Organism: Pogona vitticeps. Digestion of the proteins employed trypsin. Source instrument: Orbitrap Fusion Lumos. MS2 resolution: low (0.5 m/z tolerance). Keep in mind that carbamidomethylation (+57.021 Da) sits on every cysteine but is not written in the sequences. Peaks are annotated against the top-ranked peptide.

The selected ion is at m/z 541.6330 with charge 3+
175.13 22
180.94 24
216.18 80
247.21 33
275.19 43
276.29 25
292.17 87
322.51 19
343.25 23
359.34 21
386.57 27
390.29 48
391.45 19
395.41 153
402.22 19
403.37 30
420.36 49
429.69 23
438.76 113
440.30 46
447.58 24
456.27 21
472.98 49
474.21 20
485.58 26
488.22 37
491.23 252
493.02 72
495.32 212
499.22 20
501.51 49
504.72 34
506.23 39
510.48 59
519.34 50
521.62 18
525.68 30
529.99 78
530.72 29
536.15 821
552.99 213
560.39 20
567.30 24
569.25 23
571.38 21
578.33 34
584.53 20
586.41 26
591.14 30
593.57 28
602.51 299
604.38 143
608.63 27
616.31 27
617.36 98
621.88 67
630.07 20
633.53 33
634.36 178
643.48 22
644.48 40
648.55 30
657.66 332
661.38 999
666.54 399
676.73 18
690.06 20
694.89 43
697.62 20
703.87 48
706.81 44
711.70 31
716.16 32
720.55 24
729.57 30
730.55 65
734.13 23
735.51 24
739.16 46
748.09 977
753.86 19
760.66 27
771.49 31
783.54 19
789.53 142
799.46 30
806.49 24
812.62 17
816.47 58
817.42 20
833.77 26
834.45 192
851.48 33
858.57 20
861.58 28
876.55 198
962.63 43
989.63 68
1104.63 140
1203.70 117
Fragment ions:
ion	m/z
y1	175.13
b2-NH3	275.19
b2	292.17
y3	390.29
y7^2	395.41
b3	420.36
y8^2	438.76
y4	491.23
y9^2	495.32
b9^2	510.48
b4	519.34
y10^2	552.99
y5-H2O	586.41
y11^2	602.51
y5	604.38
b5-H2O	616.31
b11^2 or b5-NH3	617.36
b5	634.36
y12-H2O^2	657.66
y6	661.38
y12^2	666.54
y13^2	748.09
y7	789.53
b7-H2O	816.47
b7	834.45
y8	876.55
b8	962.63
y9	989.63
y10	1104.63
y11	1203.70
Potential peptides:
- KYQVDLSKGLTNTR, almost certain, 99%
Formula: C70H119N21O23
Monoisotopic mass: 1621.8788 Da
Explained intensity: 66%
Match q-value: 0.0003
From protein: Sodium/potassium-transporting ATPase subunit alpha (LOC110081459, A0ABM5F4D5)
Location: 59-72
Measured neutral mass: 1621.877 Da
Order not fixed by the main ion series: N12-T13